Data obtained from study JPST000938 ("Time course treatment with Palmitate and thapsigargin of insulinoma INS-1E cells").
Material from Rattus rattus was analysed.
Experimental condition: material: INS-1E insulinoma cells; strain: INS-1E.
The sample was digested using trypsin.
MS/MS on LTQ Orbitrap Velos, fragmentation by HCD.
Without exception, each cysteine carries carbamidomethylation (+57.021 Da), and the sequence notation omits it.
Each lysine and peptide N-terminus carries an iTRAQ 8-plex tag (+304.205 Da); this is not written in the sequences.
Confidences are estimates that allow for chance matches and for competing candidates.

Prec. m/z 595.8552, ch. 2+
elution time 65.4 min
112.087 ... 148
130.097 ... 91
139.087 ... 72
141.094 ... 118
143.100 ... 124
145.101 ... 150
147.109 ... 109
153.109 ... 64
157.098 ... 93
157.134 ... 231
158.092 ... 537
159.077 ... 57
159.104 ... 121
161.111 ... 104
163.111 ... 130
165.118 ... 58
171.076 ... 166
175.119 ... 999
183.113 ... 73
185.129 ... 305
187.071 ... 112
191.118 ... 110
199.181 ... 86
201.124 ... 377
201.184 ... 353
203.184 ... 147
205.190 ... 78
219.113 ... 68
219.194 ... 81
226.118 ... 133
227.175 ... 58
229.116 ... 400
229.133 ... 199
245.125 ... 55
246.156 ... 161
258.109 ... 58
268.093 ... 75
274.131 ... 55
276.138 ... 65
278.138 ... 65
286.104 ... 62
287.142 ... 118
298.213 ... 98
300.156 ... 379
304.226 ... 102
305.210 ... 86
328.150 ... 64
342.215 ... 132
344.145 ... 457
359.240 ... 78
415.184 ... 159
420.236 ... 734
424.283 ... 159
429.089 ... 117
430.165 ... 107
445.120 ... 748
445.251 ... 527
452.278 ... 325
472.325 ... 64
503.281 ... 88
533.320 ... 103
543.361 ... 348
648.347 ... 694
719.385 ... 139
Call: DIDALLAR - 99%
Calculated mass: 1189.6973 Da
Intensity explained: 38%
Cleavages seen: 7 of 7
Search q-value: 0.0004
Source protein: Guanine nucleotide-binding protein subunit alpha-12 (Gna12, Q63210)
Interpreted peaks:
112.087 ... 148 (immonium R-NH3)
130.097 ... 91 (?)
139.087 ... 72 (?)
141.094 ... 118 (?)
143.100 ... 124 (?)
145.101 ... 150 (?)
147.109 ... 109 (?)
153.109 ... 64 (?)
157.098 ... 93 (?)
157.134 ... 231 (?)
158.092 ... 537 (y1-NH3)
159.077 ... 57 (?)
159.104 ... 121 (?)
161.111 ... 104 (?)
163.111 ... 130 (?)
165.118 ... 58 (?)
171.076 ... 166 (?)
175.119 ... 999 (y1)
183.113 ... 73 (?)
185.129 ... 305 (?)
187.071 ... 112 (?)
191.118 ... 110 (?)
199.181 ... 86 (?)
201.124 ... 377 (?)
201.184 ... 353 (?)
203.184 ... 147 (?)
205.190 ... 78 (?)
219.113 ... 68 (?)
219.194 ... 81 (?)
226.118 ... 133 (?)
227.175 ... 58 (?)
229.116 ... 400 (?)
229.133 ... 199 (?)
245.125 ... 55 (?)
246.156 ... 161 (y2)
258.109 ... 58 (?)
268.093 ... 75 (?)
274.131 ... 55 (?)
276.138 ... 65 (?)
278.138 ... 65 (?)
286.104 ... 62 (?)
287.142 ... 118 (?)
298.213 ... 98 (int ALL)
300.156 ... 379 (int IDA)
304.226 ... 102 (?)
305.210 ... 86 (intact tag)
328.150 ... 64 (?)
342.215 ... 132 (y3-NH3)
344.145 ... 457 (?)
359.240 ... 78 (y3)
415.184 ... 159 (?)
420.236 ... 734 (b1)
424.283 ... 159 (?)
429.089 ... 117 (?)
430.165 ... 107 (?)
445.120 ... 748 (?)
445.251 ... 527 (?)
452.278 ... 325 (?)
472.325 ... 64 (y4)
503.281 ... 88 (?)
533.320 ... 103 (b2)
543.361 ... 348 (y5)
648.347 ... 694 (b3)
719.385 ... 139 (b4)